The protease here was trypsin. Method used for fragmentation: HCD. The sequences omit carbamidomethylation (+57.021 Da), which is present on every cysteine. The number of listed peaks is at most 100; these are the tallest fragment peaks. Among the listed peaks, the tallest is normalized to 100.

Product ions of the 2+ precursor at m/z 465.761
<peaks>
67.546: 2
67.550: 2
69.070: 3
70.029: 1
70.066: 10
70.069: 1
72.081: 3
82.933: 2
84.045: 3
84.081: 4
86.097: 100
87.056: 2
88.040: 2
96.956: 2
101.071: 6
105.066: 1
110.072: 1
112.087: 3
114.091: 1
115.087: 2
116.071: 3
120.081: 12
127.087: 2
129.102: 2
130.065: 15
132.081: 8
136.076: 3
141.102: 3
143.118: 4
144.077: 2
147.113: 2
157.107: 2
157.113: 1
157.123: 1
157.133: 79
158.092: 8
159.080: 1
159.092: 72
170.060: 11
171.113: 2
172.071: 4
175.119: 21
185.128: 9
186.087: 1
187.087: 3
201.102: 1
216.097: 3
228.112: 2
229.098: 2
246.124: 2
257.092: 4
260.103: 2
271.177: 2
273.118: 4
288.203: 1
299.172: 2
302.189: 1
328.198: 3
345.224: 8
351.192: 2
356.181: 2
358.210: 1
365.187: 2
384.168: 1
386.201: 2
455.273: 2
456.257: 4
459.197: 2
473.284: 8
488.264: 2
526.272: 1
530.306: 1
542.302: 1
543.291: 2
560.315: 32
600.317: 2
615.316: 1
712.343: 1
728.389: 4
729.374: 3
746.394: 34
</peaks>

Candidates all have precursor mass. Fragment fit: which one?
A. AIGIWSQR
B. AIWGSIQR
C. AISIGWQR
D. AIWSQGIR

D, that is, AIWSQGIR. Number of matched b and y ions: 3 for A, 4 for B, 3 for C and 7 for D.

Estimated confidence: 99%
Peak labels: Imm-Q-NH3 = 84.045; Imm-L/I = 86.097; Imm-Q = 101.071; Imm-R-NH3 = 112.087; int GI-CO = 143.118; y1-H2O = 157.107; a2 = 157.133; y1-NH3 = 158.092; Imm-W = 159.092; int GI = 171.113; y1 = 175.119; b2 = 185.128; int QG = 186.087; int SQ = 216.097; y2-NH3 = 271.177; int SQG = 273.118; y2 = 288.203; int QGI = 299.172; y3-NH3 = 328.198; y3 = 345.224; y6-NH3(2+) = 365.187; int SQGI = 386.201; y4-H2O = 455.273; y4-NH3 = 456.257; int WSQG = 459.197; y4 = 473.284; y5-H2O = 542.302; y5-NH3 = 543.291; y5 = 560.315; y6-H2O = 728.389; y6-NH3 = 729.374; y6 = 746.394